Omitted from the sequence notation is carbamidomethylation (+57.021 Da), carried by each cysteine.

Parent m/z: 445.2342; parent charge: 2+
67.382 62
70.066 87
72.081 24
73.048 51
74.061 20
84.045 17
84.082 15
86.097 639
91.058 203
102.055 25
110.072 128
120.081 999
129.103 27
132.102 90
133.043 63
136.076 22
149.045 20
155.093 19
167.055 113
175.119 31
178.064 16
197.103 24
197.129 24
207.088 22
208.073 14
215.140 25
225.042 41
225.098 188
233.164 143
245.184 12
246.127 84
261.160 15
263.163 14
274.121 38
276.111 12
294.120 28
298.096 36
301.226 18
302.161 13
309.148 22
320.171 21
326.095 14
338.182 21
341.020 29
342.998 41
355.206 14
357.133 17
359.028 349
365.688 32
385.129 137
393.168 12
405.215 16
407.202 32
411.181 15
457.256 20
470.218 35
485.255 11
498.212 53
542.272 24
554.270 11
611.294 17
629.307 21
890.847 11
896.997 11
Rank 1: FLSHCLL, medium, 70%; none of these, very low, 30%
Interpreted peaks:
132.10	y1
245.18	y2
405.22	y3
542.27	y4
629.31	y5
261.16	b2
485.26	b4
611.29	y5-H2O
233.16	a2
457.26	a4
197.10	internal-SH-CO
207.09	internal-SH-H2O
225.10	internal-SH
246.13	internal-CL-CO
274.12	internal-CL
298.10	internal-HC
320.17	internal-LSH-H2O
338.18	internal-LSH
385.13	internal-SHC
411.18	internal-HCL
498.21	internal-LSHC
86.10	L/I immonium
110.07	H immonium
120.08	F immonium
133.04	C(cam) immonium

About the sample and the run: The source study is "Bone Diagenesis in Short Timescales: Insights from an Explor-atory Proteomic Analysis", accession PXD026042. The origin of the sample is Rattus rattus. Sample details: material: limb bone; extract: acid-insoluble guanidine hydrochloride extract. enzyme=trypsin. Instrument = Q Exactive HF.